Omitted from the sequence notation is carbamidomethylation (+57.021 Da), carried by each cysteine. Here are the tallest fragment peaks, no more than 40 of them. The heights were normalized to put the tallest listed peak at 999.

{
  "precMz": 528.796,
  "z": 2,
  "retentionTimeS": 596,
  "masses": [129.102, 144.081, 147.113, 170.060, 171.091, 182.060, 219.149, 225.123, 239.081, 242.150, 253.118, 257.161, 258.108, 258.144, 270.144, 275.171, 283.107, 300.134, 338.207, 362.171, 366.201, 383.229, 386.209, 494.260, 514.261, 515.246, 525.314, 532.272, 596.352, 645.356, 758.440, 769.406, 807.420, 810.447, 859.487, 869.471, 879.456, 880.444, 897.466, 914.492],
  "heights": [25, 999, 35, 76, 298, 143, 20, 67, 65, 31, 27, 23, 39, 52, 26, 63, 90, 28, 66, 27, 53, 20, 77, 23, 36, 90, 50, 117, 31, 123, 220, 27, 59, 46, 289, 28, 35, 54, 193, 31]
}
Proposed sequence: VFDVAPPGVR
Assignment confidence: highly likely, 90%
Competing matches: n/a
Share of listed intensity explained: 9%
Observed mass: 1055.577 Da
Peak labels: b5 at 532.272; y5 at 525.314; y8 at 810.447; b5-H2O at 514.261; y6 at 596.352; b3 at 362.171; y2-NH3 at 257.161; a2 at 219.149

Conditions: Digestion protease: trypsin. MS used: Orbitrap Fusion Lumos.